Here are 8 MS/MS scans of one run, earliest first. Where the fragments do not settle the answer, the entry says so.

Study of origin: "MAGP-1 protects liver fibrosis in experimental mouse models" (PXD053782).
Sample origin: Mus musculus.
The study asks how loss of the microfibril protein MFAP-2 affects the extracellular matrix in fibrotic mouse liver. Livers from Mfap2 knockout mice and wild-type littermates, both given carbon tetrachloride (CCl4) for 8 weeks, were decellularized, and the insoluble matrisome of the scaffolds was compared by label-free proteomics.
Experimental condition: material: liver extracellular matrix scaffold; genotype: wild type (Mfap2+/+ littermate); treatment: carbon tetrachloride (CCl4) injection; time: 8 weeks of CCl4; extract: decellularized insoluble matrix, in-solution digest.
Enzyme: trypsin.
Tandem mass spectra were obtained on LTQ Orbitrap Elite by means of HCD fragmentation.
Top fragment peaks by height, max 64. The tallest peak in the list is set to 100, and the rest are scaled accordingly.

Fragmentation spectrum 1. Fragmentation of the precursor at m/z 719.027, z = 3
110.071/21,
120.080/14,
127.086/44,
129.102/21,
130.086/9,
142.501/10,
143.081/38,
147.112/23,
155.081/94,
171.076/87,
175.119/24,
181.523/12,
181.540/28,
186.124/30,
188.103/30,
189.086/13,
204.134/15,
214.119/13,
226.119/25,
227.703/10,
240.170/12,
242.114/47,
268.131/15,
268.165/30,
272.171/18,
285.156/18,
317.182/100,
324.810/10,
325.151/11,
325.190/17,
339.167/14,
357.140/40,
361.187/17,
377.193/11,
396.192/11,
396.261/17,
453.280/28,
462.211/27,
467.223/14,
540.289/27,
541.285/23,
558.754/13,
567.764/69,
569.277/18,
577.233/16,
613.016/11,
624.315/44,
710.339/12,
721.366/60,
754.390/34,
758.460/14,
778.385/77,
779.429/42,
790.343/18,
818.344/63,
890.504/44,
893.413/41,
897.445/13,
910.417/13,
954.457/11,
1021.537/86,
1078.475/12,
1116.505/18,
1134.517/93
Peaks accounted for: immonium H at 110.071; a2 at 127.086; y1-H2O at 129.102; y1-NH3 at 130.086; P(ox)G-CO internal at 143.081; y1 at 147.112; b2 at 155.081; P(ox)G internal at 171.076; y2-H2O at 186.124; y2 at 204.134; a3 at 240.170; P(ox)GA internal at 242.114; GPP(ox) internal at 268.131; b3 at 268.165; y3 at 317.182; GPP(ox)G internal at 325.151; b4 at 325.190; P(ox)GAD internal at 357.140; y7 2+ at 361.187; PLGK internal at 396.261; b5 at 453.280; y12-H2O 2+ at 558.754; y12 2+ at 567.764; P(ox)GLPGM internal at 569.277; y6 at 624.315; y7 at 721.366; y8 at 778.385; b10 at 890.504; y9 at 893.413; b11 at 1021.537; y12-H2O at 1116.505; y12 at 1134.517
Candidate: GPLGKP(ox)GLPGMP(ox)GADGPP(ox)GHP(ox)GK
Reliability: 35%
Also possible: GPLGKPGLP(ox)GMP(ox)GADGPP(ox)GHP(ox)GK (confidence 35%)

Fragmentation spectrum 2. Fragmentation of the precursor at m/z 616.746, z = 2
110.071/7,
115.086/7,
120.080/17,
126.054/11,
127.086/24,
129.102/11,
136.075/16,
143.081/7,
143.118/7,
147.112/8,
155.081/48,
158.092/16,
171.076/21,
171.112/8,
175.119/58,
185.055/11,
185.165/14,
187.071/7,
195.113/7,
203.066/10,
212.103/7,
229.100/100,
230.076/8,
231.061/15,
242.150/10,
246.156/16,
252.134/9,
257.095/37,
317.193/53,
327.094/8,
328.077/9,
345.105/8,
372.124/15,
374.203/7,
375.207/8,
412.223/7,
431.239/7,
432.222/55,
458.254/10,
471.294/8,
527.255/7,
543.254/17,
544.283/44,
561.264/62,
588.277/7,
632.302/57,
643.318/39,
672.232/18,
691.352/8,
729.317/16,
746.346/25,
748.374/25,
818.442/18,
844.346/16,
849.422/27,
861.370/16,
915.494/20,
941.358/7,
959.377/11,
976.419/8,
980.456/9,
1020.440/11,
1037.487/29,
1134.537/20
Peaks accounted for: AA-CO internal at 115.086; AA internal at 143.081; y1-NH3 at 158.092; y1 at 175.119; DA internal at 187.071; DD-CO internal at 203.066; a2 at 229.100; DN internal at 230.076; DD internal at 231.061; y2 at 246.156; b2 at 257.095; y3 at 317.193; DDN internal at 345.105; b3 at 372.124; y4 at 432.222; y5-H2O at 543.254; y5 at 561.264; y6 at 632.302; b6 at 672.232; y7-NH3 at 729.317; y7 at 746.346; y8-NH3 at 844.346; y8 at 861.370; y9-NH3 at 959.377
Candidate: C(pyrocam)LDDNAEDAAR
Reliability: 75%

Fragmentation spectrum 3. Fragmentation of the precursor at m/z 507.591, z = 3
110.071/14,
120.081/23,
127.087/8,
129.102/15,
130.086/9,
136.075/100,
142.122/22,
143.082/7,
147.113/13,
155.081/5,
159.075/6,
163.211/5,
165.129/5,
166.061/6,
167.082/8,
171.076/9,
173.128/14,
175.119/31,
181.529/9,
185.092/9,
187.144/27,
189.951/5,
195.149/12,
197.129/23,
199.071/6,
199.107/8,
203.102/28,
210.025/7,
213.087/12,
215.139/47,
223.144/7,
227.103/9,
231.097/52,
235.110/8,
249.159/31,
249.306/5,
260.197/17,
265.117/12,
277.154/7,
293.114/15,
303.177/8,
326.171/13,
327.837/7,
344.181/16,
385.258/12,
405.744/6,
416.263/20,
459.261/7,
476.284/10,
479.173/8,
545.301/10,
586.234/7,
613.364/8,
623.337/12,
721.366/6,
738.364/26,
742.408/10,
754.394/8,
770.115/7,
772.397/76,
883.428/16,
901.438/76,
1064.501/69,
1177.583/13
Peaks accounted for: immonium Y at 136.075; T(-h2o)S-CO internal at 143.082; T(-h2o)S internal at 171.076; y1 at 175.119; a2 at 187.144; b2-H2O at 197.129; TE-CO internal at 203.102; TE-H2O internal at 213.087; b2 at 215.139; TE internal at 231.097; IY-CO internal at 249.159; YE-CO internal at 265.117; IY internal at 277.154; YE internal at 293.114; y2 at 303.177; b3-H2O at 326.171; b3 at 344.181; y3 at 416.263; y4 at 545.301; y7 at 772.397; y8-H2O at 883.428; y8 at 901.438; y9 at 1064.501; y10 at 1177.583
Candidate: ITEIYEGT(-h2o)SEIQR
Reliability: 55%
Also possible: ITEIYEGTS(-h2o)EIQR (confidence 30%)
Protein's organism: Mus musculus

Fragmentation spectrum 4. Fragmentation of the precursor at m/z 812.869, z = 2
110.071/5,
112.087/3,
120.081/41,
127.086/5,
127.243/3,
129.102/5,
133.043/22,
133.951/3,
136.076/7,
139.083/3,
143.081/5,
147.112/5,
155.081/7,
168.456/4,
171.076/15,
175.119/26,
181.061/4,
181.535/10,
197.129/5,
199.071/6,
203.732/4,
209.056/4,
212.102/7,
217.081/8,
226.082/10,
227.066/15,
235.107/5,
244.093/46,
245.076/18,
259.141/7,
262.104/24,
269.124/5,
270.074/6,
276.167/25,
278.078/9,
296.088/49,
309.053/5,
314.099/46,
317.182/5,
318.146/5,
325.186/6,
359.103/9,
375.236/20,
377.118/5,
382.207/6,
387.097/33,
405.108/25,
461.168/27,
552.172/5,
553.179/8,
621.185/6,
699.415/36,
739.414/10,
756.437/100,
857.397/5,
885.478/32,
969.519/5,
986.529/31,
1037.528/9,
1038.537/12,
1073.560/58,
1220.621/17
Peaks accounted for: immonium R-NH3 at 112.087; immonium F at 120.081; GP-CO internal at 127.086; immonium C(cam) at 133.043; GP internal at 155.081; y1 at 175.119; PN internal at 212.102; a2 at 217.081; b2-H2O at 227.066; FS internal at 235.107; b2 at 245.076; y2-NH3 at 259.141; GPN internal at 269.124; y2 at 276.167; PNL internal at 325.186; y3 at 375.236; GPNL internal at 382.207; b3-H2O at 387.097; b3 at 405.108; b4 at 552.172; y6 at 699.415; y7-NH3 at 739.414; y7 at 756.437; y8 at 885.478; y9 at 986.529; y10 at 1073.560; y11 at 1220.621
Candidate: (fo)-DTC(cam)FSTEGPNLVTR
Reliability: 80%
Also possible: DT(fo)C(cam)FSTEGPNLVTR (confidence 10%)
Protein's organism: Mus musculus

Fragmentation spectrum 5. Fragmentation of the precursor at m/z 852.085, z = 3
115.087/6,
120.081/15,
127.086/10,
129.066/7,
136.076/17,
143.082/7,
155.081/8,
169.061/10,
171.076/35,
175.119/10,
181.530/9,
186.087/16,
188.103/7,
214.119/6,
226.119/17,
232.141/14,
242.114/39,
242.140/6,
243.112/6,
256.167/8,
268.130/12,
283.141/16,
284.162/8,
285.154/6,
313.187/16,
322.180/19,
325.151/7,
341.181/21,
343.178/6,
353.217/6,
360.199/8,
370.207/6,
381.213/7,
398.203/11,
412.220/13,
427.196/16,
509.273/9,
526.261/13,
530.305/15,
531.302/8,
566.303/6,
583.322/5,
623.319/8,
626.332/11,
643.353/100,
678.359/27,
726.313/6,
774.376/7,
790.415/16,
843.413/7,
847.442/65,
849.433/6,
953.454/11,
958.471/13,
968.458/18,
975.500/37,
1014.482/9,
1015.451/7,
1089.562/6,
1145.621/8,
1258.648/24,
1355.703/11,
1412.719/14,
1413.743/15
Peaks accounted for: immonium F at 120.081; GP-CO internal at 127.086; GA internal at 129.066; immonium Y at 136.076; P(ox)G-CO internal at 143.082; GP internal at 155.081; b2-NH3 at 169.061; P(ox)G internal at 171.076; y1 at 175.119; b2 at 186.087; QP(ox)-CO internal at 214.119; PQ internal at 226.119; y2 at 232.141; QP(ox) internal at 242.114; GPP(ox) internal at 268.130; GPQ internal at 283.141; P(ox)GL internal at 284.162; GAVG internal at 285.154; y6 2+ at 322.180; GPP(ox)G internal at 325.151; P(ox)GAV internal at 341.181; y3 at 360.199; PP(ox)GL internal at 381.213; P(ox)GAVG internal at 398.203; P(ox)GLQ internal at 412.220; b5 at 427.196; PP(ox)GLQ internal at 509.273; b6 at 526.261; y5 at 530.305; y6-NH3 at 626.332; y6 at 643.353; y13 2+ at 678.359; y7 at 790.415; y8 at 847.442; y9-NH3 at 958.471; y9 at 975.500; y11 at 1145.621; y12 at 1258.648; y13 at 1355.703; y14 at 1412.719
Candidate: GQP(ox)GAVGPQGYNGPP(ox)GLQGFP(ox)GLQGR
Reliability: 70%

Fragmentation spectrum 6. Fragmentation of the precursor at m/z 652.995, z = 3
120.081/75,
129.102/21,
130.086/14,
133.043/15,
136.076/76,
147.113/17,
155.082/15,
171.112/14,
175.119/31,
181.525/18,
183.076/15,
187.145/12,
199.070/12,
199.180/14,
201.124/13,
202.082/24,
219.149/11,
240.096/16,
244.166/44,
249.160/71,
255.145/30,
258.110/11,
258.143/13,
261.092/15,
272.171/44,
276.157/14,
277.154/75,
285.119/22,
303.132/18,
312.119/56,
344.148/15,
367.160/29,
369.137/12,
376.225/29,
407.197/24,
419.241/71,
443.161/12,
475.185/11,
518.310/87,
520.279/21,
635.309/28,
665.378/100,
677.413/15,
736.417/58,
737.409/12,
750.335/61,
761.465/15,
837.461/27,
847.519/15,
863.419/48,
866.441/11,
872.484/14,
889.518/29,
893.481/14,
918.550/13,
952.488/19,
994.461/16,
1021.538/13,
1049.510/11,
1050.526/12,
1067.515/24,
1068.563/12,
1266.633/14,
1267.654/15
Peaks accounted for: immonium F at 120.081; immonium Y at 136.076; y1 at 175.119; a2 at 249.160; y2-NH3 at 255.145; y2 at 272.171; b2 at 277.154; b3 at 376.225; y3 at 419.241; y4 at 518.310; y5 at 665.378; y6 at 736.417; y7 at 837.461; y8 at 952.488; y9-H2O at 1049.510; y9 at 1067.515
Candidate: IYVLDGTQN(deam)DTAFVFPR
Reliability: 85%
Formula: C90H133N21O28 | Calculated mass: 1955.9629 Da | Protein's organism: Mus musculus

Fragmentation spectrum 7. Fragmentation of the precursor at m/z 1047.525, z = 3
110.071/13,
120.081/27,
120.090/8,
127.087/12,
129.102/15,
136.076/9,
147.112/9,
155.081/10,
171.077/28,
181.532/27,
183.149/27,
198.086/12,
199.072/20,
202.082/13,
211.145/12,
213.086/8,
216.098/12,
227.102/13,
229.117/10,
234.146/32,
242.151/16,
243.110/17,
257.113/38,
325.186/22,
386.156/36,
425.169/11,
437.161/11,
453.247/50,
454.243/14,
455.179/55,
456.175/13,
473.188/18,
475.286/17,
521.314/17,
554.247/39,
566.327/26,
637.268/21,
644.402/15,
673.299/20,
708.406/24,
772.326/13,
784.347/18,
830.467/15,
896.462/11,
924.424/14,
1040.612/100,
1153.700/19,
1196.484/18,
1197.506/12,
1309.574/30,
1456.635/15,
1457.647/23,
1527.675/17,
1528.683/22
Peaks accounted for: immonium H at 110.071; immonium F at 120.081; y1-H2O at 129.102; y1 at 147.112; LP-CO internal at 183.149; NT-H2O internal at 198.086; SN internal at 202.082; LP internal at 211.145; NT internal at 216.098; PE internal at 227.102; a2 at 229.117; y2 at 234.146; QI internal at 242.151; NQ internal at 243.110; b2 at 257.113; PIN internal at 325.186; b3 at 386.156; PINQ internal at 453.247; b4-H2O at 455.179; b4 at 473.188; y5 at 475.286; b5-H2O at 554.247; PINQI internal at 566.327; b6 at 673.299; PEHC(cam)IF internal at 784.347; y8 at 830.467; y10 at 1040.612; y11 at 1153.700; b10 at 1196.484; b11 at 1309.574; b12 at 1456.635; b12 13C at 1457.647; b13 at 1527.675; b13 13C at 1528.683
Candidate: (fo)-EVESVTPEHC(cam)IFASNTSALPINQIAAVSK
Reliability: 90%
Formula: C136H218N36O47S | Calculated mass: 3139.5496 Da | Protein's organism: Mus musculus

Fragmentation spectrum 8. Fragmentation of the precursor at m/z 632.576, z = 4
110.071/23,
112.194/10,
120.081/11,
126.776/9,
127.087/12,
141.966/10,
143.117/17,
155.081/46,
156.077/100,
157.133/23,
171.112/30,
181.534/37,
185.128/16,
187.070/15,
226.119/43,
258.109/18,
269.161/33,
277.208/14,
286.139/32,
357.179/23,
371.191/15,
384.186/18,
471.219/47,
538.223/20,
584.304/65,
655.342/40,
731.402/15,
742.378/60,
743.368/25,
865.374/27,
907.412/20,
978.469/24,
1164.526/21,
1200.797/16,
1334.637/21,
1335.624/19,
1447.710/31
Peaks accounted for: immonium H at 110.071; PG-CO internal at 127.087; a2 at 143.117; PG internal at 155.081; y1 at 156.077; AL-CO internal at 157.133; b2 at 171.112; AL internal at 185.128; AD internal at 187.070; PGA internal at 226.119; ADA internal at 258.109; y2 at 269.161; b3 at 286.139; b4 at 357.179; ADAL internal at 371.191; y3 at 384.186; y4 at 471.219; y5 at 584.304; b7 at 655.342; y7 at 742.378; b14 at 1334.637; b15 at 1447.710
Candidate: VADALANAAGHLDDLPGALSALSDLH
Reliability: 90%
Formula: C109H175N31O38 | Calculated mass: 2526.2714 Da